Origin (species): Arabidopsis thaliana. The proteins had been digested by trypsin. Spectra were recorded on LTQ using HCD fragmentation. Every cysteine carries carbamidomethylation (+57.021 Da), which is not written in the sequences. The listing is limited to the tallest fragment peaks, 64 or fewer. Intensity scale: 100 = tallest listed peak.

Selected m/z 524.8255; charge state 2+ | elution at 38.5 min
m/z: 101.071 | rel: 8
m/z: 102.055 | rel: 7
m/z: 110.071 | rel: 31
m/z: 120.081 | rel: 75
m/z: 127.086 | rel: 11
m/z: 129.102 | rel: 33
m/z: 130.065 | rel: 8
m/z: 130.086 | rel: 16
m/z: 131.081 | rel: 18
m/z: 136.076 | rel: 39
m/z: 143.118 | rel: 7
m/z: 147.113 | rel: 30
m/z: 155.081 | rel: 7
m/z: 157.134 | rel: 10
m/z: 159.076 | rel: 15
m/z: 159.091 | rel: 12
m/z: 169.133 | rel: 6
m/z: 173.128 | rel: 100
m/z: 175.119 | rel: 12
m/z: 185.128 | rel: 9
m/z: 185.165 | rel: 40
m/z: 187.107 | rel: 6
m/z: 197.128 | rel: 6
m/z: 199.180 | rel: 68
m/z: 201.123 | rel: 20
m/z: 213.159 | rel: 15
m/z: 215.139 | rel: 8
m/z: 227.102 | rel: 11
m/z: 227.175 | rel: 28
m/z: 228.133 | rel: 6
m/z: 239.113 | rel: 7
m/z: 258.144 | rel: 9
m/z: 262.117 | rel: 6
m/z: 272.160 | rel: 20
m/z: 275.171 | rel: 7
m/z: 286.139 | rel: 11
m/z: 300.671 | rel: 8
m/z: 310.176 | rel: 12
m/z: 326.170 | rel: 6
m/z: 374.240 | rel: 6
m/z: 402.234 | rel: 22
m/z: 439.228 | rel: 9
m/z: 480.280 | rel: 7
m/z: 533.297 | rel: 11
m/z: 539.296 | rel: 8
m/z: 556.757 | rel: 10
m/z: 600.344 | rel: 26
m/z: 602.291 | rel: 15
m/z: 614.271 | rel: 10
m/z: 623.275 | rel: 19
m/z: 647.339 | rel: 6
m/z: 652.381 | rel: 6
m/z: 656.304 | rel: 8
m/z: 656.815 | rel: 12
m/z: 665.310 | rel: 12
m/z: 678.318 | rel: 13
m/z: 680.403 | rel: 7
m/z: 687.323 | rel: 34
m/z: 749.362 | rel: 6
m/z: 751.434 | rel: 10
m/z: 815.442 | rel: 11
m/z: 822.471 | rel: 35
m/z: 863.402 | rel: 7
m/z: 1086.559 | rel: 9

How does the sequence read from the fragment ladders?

Precursor m/z 524.8255 at 2+ works out to 1047.636 Da neutral mass.

y series, C-terminal end first, starting from the mass of water plus a proton (19.018):
y1 147.113: +128.095 = K
y2 310.176: +163.063 = Y
y4 480.280: +170.104 = a gap that could be A + V, or G + L/I
y6 680.403: +200.123 = a gap that could be L/I + S, or T + V
y7 751.434: +71.031 = A
y8 822.471: +71.037 = A
MH+ - last y ion: 226.17 = maybe L/I + L/I

Result: <226.17>AA<200.123><170.104>YK, incomplete where a mass is shown.

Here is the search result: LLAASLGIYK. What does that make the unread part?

- LL: calculated 226.168, observed 226.17
- SL: calculated 200.116, observed 200.123
- GI: calculated 170.106, observed 170.104
The whole peptide comes to 1047.633 Da, against 1047.636 measured.

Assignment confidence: almost certain, 99%
Peak annotations: 147.113 [y1], 310.176 [y2], 480.280 [y4], 680.403 [y6], 751.434 [y7], 822.471 [y8], 227.175 [b2], 129.102 [y1-H2O], 130.086 [y1-NH3], 199.180 [a2], 258.144 [int. SLG], 136.076 [imm. Y]
Likely interfering peptide: SAIVIGDVYIHPSAK (3+), giving 159.076 [b2], 272.160 [b3], 402.234 [y4], 539.296 [y5], 652.381 [y6], 815.442 [y7], 1086.559 [y10]